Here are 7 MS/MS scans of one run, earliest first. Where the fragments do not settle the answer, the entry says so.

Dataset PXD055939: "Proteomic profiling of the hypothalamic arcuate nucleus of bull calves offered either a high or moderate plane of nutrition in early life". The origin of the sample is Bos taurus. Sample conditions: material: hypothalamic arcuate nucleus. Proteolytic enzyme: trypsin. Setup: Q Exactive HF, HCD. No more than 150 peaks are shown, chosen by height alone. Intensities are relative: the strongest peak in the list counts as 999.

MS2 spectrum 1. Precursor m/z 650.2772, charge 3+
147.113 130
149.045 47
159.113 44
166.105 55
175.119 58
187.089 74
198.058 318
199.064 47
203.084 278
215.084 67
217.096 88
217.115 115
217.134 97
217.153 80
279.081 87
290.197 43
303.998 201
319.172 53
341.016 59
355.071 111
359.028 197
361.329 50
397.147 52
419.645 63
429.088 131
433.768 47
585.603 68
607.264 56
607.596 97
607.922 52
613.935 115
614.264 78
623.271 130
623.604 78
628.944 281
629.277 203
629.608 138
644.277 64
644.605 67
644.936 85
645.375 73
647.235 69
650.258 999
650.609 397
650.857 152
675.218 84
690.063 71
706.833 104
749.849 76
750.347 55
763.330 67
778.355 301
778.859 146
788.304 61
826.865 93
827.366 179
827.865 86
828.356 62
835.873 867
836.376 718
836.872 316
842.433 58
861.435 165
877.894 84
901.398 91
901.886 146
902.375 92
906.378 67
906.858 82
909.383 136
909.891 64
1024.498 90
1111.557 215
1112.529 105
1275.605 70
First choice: MM(ox)N(deam)GSHYSYSENRVEK
Confidence: likely, 70%
Also possible: M(ox)MN(deam)GSHYSYSENRVEK, long shot, 25%
Peak identities, assuming the first: 147.113 (y1), 645.375 (y5), 861.435 (y7), 1024.498 (y8), 749.849 (y12++), 778.355 (y13++), 835.873 (y14++), 909.383 (y15++), 279.081 (b2), 675.218 (b6), 419.645 (b7++), 826.865 (y14-H2O++), 827.366 (y14-NH3++), 215.084 (b2-CH4SO), 628.944 (precursor-CH4SO+++), 644.277 (precursor-H2O+++), 397.147 (internal N(deam)GSH), 629.277 (precursor-CH4SO+++ 13C), 629.608 (precursor-CH4SO+++ 13C2), 750.347 (y12++ 13C), 778.859 (y13++ 13C), 827.865 (y14-NH3++ 13C), 836.376 (y14++ 13C), 836.872 (y14++ 13C2), 909.891 (y15++ 13C)

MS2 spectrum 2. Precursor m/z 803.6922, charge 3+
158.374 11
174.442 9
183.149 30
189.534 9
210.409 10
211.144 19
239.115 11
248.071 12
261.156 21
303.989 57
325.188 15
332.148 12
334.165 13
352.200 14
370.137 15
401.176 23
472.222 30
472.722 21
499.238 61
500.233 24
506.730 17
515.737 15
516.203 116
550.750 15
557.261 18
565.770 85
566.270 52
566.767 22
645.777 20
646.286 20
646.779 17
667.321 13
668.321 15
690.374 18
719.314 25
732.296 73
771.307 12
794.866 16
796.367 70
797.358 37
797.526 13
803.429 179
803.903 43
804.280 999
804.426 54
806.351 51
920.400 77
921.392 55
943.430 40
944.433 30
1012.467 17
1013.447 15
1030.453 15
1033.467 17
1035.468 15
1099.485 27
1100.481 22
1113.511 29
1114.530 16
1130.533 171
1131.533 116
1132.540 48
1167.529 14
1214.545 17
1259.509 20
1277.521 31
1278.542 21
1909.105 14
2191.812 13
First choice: THIM(ox)PAEFSSC(cam)PLNSDEDVNK at M+2
Confidence: near certain, 99%
Backbone bonds with an ion: 14 of 20
Peak identities: 261.156 (y2), 719.314 (y6), 806.351 (y7), 920.400 (y8), 1033.467 (y9), 1130.533 (y10), 565.770 (y10++), 645.777 (y11++), 239.115 (b2), 352.200 (b3), 499.238 (b4), 667.321 (b6), 334.165 (b6++), 796.367 (b7), 943.430 (b8), 472.222 (b8++), 1030.453 (b9), 515.737 (b9++), 1277.521 (b11), 1113.511 (y10-NH3), 557.261 (y10-NH3++), 1012.467 (b9-H2O), 506.730 (b9-H2O++), 1099.485 (b10-H2O), 1259.509 (b11-H2O), 797.358 (precursor-NH3+++), 183.149 (internal PL-CO), 211.144 (internal PL), 248.071 (internal SC(cam)), 325.188 (internal PLN), 472.722 (b8++ 13C), 566.270 (y10++ 13C), 566.767 (y10++ 13C2), 668.321 (b6 13C), 944.433 (b8 13C), 1100.481 (b10-H2O 13C), 1131.533 (y10 13C), 1132.540 (y10 13C2)

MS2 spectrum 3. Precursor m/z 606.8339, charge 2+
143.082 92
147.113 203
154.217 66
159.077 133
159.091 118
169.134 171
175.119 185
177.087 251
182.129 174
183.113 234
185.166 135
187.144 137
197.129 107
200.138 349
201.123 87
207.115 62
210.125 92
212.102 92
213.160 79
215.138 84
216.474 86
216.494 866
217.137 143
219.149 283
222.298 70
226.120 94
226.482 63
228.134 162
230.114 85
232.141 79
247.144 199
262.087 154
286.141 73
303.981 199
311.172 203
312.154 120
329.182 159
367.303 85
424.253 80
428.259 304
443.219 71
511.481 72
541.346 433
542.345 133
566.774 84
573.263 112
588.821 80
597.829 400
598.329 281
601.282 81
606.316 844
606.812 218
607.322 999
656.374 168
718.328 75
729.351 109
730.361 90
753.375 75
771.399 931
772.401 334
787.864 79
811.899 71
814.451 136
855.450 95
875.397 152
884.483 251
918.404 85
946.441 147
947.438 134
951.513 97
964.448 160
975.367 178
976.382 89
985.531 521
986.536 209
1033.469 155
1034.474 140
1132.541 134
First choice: QVTIN(deam)DLPVGR
Confidence: near certain, 99%
Mass error: +1.9 ppm
Backbone bonds with an ion: 8 of 10
Peak identities: 175.119 (y1), 232.141 (y2), 428.259 (y4), 541.346 (y5), 656.374 (y6), 771.399 (y7), 884.483 (y8), 985.531 (y9), 228.134 (b2), 329.182 (b3), 210.125 (b2-H2O), 311.172 (b3-H2O), 312.154 (b3-NH3), 424.253 (b4-H2O), 200.138 (a2), 597.829 (precursor-H2O++), 542.345 (y5 13C), 598.329 (precursor-H2O++ 13C), 772.401 (y7 13C), 986.536 (y9 13C)

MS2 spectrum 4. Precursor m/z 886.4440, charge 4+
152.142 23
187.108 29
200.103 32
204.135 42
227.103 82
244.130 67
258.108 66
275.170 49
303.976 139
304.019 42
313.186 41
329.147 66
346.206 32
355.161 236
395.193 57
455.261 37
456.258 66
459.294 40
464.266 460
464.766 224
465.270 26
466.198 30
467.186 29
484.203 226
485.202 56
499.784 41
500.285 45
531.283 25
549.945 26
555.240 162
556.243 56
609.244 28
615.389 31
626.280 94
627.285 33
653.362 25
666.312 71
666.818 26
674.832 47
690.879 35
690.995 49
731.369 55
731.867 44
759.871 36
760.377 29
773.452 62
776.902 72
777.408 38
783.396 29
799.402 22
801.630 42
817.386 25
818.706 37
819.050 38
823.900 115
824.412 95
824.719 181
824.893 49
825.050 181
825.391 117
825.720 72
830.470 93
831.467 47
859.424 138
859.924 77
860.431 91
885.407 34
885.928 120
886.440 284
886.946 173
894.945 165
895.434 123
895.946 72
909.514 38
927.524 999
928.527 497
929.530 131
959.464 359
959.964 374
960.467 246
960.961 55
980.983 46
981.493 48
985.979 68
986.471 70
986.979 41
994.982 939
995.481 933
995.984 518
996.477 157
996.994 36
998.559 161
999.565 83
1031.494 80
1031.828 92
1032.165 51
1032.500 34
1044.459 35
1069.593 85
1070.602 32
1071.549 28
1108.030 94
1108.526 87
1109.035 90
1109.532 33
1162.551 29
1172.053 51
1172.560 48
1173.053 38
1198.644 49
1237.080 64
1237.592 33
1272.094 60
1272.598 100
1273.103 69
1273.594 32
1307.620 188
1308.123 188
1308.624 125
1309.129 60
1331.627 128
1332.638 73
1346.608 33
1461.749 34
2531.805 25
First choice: RAEVPQSQEHWLGQAAEAPEQEAAPGGTGVLAAGK at M+2
Confidence: near certain, 99%
Backbone bonds with an ion: 22 of 34
Peak identities: 204.135 (y2), 275.170 (y3), 346.206 (y4), 459.294 (y5), 615.389 (y7), 773.452 (y9), 830.470 (y10), 927.524 (y11), 464.266 (y11++), 998.559 (y12), 499.784 (y12++), 1069.593 (y13), 1198.644 (y14), 776.902 (y17++), 456.258 (b4), 1162.551 (b10), 674.832 (b11++), 1461.749 (b12), 731.369 (b12++), 759.871 (b13++), 823.900 (b14++), 859.424 (b15++), 894.945 (b16++), 959.464 (b17++), 994.982 (b18++), 1108.030 (b20++), 1172.053 (b21++), 824.719 (b22+++), 1272.094 (b23++), 1307.620 (b24++), 187.108 (y2-NH3), 909.514 (y11-H2O), 455.261 (y11-H2O++), 1031.494 (y23-H2O++), 1331.627 (b11-NH3), 666.312 (b11-NH3++), 985.979 (b18-H2O++), 200.103 (internal QA), 227.103 (internal PE), 258.108 (internal QE), 313.186 (internal LAAG), 329.147 (internal QEA), 355.161 (internal PEQ), 484.203 (internal PEQE), 555.240 (internal PEQEA), 626.280 (internal PEQEAA), 464.766 (y11++ 13C), 465.270 (y11++ 13C2), 485.202 (internal PEQE 13C), 500.285 (y12++ 13C), 556.243 (internal PEQEA 13C), 627.285 (internal PEQEAA 13C), 666.818 (b11-NH3++ 13C), 731.867 (b12++ 13C), 760.377 (b13++ 13C), 777.408 (y17++ 13C), 825.050 (b22+++ 13C), 825.391 (b22+++ 13C2), 825.720 (b22+++ 13C3), 831.467 (y10 13C), 859.924 (b15++ 13C), 860.431 (b15++ 13C2), 928.527 (y11 13C), 929.530 (y11 13C2), 959.964 (b17++ 13C), 960.467 (b17++ 13C2), 960.961 (b17++ 13C3), 986.471 (b18-H2O++ 13C), 986.979 (b18-H2O++ 13C2), 995.481 (b18++ 13C), 995.984 (b18++ 13C2), 996.477 (b18++ 13C3), 999.565 (y12 13C), 1070.602 (y13 13C), 1108.526 (b20++ 13C), 1109.035 (b20++ 13C2), 1109.532 (b20++ 13C3), 1172.560 (b21++ 13C), 1173.053 (b21++ 13C2), 1272.598 (b23++ 13C), 1273.103 (b23++ 13C2), 1308.123 (b24++ 13C), 1308.624 (b24++ 13C2), 1309.129 (b24++ 13C3), 1332.638 (b11-NH3 13C)

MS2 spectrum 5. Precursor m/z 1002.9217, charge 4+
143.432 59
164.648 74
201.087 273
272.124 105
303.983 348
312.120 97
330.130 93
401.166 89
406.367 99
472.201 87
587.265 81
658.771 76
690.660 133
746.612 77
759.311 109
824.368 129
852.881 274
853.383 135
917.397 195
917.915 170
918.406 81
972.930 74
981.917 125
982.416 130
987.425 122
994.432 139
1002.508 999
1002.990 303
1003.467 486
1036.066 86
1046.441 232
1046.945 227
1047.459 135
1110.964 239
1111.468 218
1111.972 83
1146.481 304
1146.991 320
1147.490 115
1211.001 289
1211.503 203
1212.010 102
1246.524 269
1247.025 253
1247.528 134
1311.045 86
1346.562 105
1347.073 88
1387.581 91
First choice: EKEEAEAEAEAEAEAEAEEEEGAQEEEAAKEDAEEAK at M+1
Confidence: very likely, 90%
Backbone bonds with an ion: 13 of 36
Peak identities: 824.368 (y15++), 852.881 (y16++), 917.397 (y17++), 981.917 (y18++), 1046.441 (y19++), 1110.964 (y20++), 1146.481 (y21++), 1211.001 (y22++), 1246.524 (y23++), 1311.045 (y24++), 1346.562 (y25++), 587.265 (b5), 987.425 (b9), 658.771 (b12++), 1387.581 (b13), 201.087 (internal EA), 272.124 (internal AEA), 312.120 (internal EEA-H2O), 330.130 (internal EEA), 401.166 (internal EAEA), 853.383 (y16++ 13C), 982.416 (y18++ 13C), 1046.945 (y19++ 13C), 1111.468 (y20++ 13C), 1111.972 (y20++ 13C2), 1146.991 (y21++ 13C), 1147.490 (y21++ 13C2), 1211.503 (y22++ 13C), 1212.010 (y22++ 13C2), 1247.025 (y23++ 13C), 1247.528 (y23++ 13C2), 1347.073 (y25++ 13C)

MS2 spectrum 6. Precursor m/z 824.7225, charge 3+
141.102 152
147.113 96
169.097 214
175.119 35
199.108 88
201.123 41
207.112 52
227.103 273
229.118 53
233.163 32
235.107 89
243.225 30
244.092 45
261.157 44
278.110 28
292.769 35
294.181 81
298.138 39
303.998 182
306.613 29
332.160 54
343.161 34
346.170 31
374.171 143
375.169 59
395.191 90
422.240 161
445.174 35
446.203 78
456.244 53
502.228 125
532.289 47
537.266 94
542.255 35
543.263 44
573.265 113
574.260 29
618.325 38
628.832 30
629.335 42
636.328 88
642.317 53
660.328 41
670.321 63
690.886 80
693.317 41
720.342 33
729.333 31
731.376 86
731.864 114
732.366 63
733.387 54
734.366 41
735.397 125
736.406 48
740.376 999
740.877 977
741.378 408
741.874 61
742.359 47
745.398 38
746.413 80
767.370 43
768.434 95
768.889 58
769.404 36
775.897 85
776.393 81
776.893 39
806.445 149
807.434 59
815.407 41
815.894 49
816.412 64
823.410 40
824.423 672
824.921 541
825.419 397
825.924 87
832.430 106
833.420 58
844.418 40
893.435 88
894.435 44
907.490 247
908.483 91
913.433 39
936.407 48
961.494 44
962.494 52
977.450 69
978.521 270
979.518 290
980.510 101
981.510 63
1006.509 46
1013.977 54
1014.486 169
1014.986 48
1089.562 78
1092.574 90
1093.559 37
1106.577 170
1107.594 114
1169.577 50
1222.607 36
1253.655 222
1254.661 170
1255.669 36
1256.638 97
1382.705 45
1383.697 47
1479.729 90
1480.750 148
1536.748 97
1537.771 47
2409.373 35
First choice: PAYNPYTEPSMEIFSYHQGLK
Confidence: near certain, 99%
Mass error: -0.4 ppm
Backbone bonds with an ion: 8 of 20
Peak identities: 147.113 (y1), 745.398 (y6), 832.430 (y7), 1092.574 (y9), 1536.748 (y13), 1013.977 (y17++), 169.097 (b2), 332.160 (b3), 446.203 (b4), 936.407 (b8), 815.407 (y7-NH3), 961.494 (y8-H2O), 141.102 (a2), 962.494 (y8-H2O 13C)

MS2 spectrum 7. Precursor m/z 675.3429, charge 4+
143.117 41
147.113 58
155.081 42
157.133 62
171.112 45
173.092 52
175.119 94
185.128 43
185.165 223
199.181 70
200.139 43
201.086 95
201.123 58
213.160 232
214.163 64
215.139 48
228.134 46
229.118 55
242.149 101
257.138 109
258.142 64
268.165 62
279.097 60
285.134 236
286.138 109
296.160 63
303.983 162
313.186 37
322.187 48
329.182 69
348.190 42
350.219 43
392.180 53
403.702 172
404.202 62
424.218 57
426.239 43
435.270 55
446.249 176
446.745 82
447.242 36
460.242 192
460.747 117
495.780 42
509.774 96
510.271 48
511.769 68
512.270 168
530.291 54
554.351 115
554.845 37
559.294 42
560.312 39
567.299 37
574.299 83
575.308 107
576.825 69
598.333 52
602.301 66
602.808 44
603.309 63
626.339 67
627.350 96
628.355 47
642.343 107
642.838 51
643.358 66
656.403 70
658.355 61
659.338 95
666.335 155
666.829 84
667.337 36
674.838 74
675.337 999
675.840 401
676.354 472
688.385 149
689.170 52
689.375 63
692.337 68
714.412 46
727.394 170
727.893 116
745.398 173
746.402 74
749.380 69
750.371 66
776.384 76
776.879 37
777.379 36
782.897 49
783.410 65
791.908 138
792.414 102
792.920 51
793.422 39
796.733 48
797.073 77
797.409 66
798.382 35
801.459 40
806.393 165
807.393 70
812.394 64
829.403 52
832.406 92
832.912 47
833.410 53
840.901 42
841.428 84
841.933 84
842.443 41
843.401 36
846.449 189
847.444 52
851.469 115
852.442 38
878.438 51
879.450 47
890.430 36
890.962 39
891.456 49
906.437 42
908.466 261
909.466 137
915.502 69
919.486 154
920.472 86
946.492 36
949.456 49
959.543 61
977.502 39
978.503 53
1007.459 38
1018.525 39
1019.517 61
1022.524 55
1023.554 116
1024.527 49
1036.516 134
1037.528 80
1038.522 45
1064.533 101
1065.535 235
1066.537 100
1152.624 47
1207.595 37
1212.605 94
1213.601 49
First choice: VIHDHFGIVEGLMTTVHAITAT(ph)QK
Confidence: toss-up, 55%
Also possible: VIHDHFGIVEGLMTTVHAIT(ph)ATQK, long shot, 35%
Peak identities, assuming the first: 147.113 (y1), 812.394 (y7), 949.456 (y8), 776.384 (y14++), 840.901 (y15++), 890.430 (y16++), 829.403 (y22+++), 213.160 (b2), 350.219 (b3), 602.301 (b5), 749.380 (b6), 806.393 (b7), 403.702 (b7++), 919.486 (b8), 460.242 (b8++), 509.774 (b9++), 574.299 (b10++), 1212.605 (b22++), 530.291 (y5-H3PO4), 322.187 (y6-H3PO4++), 714.412 (y7-H3PO4), 851.469 (y8-H3PO4), 426.239 (y8-H3PO4++), 1152.624 (y11-H3PO4), 576.825 (y11-H3PO4++), 642.343 (y12-H3PO4++), 727.394 (y14-H3PO4++), 791.908 (y15-H3PO4++), 832.406 (y15-NH3++), 185.165 (a2), 675.337 (precursor++++), 286.138 (internal VEG), 214.163 (b2 13C), 404.202 (b7++ 13C), 460.747 (b8++ 13C), 510.271 (b9++ 13C), 727.893 (y14-H3PO4++ 13C), 776.879 (y14++ 13C), 777.379 (y14++ 13C2), 792.414 (y15-H3PO4++ 13C), 792.920 (y15-H3PO4++ 13C2), 793.422 (y15-H3PO4++ 13C3), 807.393 (b7 13C), 832.912 (y15-NH3++ 13C), 833.410 (y15-NH3++ 13C2)